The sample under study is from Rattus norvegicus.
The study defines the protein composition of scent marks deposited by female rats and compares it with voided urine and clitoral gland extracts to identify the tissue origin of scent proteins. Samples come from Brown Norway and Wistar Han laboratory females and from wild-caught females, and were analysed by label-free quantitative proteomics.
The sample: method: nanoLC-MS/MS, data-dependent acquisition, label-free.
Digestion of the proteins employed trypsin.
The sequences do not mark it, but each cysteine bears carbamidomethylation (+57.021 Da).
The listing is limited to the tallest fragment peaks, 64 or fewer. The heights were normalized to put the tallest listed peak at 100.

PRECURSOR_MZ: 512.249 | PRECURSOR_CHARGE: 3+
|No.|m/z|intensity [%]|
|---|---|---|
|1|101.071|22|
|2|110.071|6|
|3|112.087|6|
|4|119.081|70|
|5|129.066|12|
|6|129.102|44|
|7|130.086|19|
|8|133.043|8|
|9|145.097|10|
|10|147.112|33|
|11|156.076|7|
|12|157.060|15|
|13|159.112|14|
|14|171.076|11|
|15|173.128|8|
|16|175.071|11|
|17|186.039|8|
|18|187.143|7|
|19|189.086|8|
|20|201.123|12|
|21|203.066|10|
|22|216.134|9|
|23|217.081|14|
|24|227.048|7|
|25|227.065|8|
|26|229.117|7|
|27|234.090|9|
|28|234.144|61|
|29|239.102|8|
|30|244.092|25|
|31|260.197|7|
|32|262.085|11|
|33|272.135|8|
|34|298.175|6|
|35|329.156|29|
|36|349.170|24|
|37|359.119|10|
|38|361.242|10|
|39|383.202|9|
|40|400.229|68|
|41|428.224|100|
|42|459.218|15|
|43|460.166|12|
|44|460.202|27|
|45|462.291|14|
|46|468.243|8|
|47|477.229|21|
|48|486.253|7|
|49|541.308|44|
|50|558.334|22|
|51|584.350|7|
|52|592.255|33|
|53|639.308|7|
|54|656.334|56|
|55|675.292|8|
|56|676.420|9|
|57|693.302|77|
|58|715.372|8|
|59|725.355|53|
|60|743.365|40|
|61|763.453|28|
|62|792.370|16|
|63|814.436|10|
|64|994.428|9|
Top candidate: RDGVLDSVTDQDSK
ID confidence: 99%
Modifications: none
Explained intensity: 74%
Precursor neutral mass: 1533.725 Da
Residues whose order the peaks leave open: R1-D2
Assignments:
  428.224 b4
  693.302 y6
  400.229 a4
  234.144 y2
  656.334 b6
  725.355 b7-H2O
  541.308 b5
  129.102 y1-H2O
  743.365 b7
  592.255 y5
  147.112 y1
  329.156 b3
  460.202 y4-NH3
  244.092 int DQ
  349.170 y3
  101.071 Imm-Q
  477.229 y4
  130.086 y1-NH3
  792.370 y7
  459.218 y4-H2O
  217.081 int TD
  460.166 int TDQD
  201.123 int VT
  175.071 int DS-CO
  203.066 int DS
  359.119 int DQD
  216.134 y2-H2O
  994.428 y9
  675.292 y6-H2O
  715.372 a7
  173.128 int VT-CO
  272.135 b2
  189.086 int TD-CO
  639.308 b6-NH3
  156.076 b3-H2O++
  229.117 int LD
  112.087 Imm-R-NH3